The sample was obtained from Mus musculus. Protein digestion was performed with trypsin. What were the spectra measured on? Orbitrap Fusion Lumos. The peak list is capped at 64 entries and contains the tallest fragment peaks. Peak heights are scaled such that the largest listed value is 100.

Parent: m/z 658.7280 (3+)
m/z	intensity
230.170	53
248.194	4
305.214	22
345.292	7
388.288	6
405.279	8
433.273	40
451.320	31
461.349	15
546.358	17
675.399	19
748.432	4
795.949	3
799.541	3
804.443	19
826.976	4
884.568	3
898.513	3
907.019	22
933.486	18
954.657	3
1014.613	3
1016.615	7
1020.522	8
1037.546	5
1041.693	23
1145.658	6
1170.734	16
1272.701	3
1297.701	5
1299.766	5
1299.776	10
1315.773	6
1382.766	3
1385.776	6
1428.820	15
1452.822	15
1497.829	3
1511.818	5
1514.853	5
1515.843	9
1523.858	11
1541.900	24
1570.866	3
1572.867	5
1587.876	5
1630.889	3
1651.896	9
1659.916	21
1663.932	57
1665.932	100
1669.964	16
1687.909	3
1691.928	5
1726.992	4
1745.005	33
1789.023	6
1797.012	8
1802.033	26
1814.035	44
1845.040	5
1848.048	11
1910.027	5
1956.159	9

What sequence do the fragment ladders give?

The precursor m/z of 658.7280 at charge 3+ translates to a neutral mass of 1973.162 Da.

y series, reading in from the C-terminus, initial value water plus a proton (19.018):
y1 451.320: +432.302 = K(+304.21)
y3 954.657: +503.337 = a gap (could be A + K(+304.21), in either order)
y4 1041.693: +87.036 = S
y5 1170.734: +129.041 = E
y6 1299.776: +129.042 = E
y7 1428.820: +129.044 = E
y8 1541.900: +113.080 = L/I
Last y -> MH+ (whole peptide): 432.27 = Q with the terminal +304.21

b ions in order from the N-terminus, measured from a proton (1.007):
b1 433.273: +432.266 = Q with the terminal +304.21
b2 546.358: +113.085 = L/I
b3 675.399: +129.041 = E
b4 804.443: +129.044 = E
b5 933.486: +129.043 = E
b6 1020.522: +87.036 = S
b7 1452.822: +432.300 = K(+304.21)
b8 1523.858: +71.036 = A
Mass difference, last b ion to MH+ minus H2O: 432.30 = K(+304.21)

With a calculated mass of 1973.161 Da, (tmtpro)-QLEEESK(tmtpro)AK(tmtpro) is the matched peptide. The mass differences alone cannot distinguish L from I.

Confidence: 99%
Peak identities: 451.320 is y1 | 954.657 is y3 | 1041.693 is y4 | 1170.734 is y5 | 1299.776 is y6 | 1428.820 is y7 | 1541.900 is y8 | 433.273 is b1 | 546.358 is b2 | 675.399 is b3 | 804.443 is b4 | 933.486 is b5 | 1020.522 is b6 | 1452.822 is b7 | 1523.858 is b8 | 405.279 is a1 | 305.214 is tag ion